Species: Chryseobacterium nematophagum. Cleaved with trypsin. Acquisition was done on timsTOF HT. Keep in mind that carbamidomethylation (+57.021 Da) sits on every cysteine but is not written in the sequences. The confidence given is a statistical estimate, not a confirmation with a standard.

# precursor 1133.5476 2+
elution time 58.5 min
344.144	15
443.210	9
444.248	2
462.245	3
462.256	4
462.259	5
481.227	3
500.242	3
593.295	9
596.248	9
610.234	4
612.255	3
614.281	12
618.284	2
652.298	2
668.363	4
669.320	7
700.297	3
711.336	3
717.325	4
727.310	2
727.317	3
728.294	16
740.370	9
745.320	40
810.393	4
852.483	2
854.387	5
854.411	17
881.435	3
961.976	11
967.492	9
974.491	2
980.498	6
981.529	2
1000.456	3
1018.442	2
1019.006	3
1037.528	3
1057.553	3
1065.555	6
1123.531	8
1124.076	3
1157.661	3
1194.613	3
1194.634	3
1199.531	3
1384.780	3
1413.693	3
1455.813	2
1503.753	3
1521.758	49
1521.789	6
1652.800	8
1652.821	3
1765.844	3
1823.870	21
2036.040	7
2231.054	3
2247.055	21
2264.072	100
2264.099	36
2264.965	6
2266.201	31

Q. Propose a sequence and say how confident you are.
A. DDLVGNMPTEQVINFMSVEK
Assignment confidence: firm, 99%

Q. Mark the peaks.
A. y13 at 1521.758; b7 at 745.320; y16 at 1823.870; y7 at 854.411; b7-NH3 at 728.294; b3 at 344.144; b6 at 614.281; y17^2 at 961.976; y5 at 593.295; b4 at 443.210; y6 at 740.370; y8 at 967.492; y14 at 1652.800; y18 at 2036.040; internal PTEQVI at 668.363; y4 at 462.256; a7 at 717.325; b5 at 500.242; y10 at 1194.613; y13-H2O at 1503.753; y4-H2O at 444.248; b7-H2O at 727.310

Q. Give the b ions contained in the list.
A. b3, b4, b5, b6 and b7.

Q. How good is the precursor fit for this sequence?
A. We calculate m/z 1133.5401, so the error is +6.6 ppm.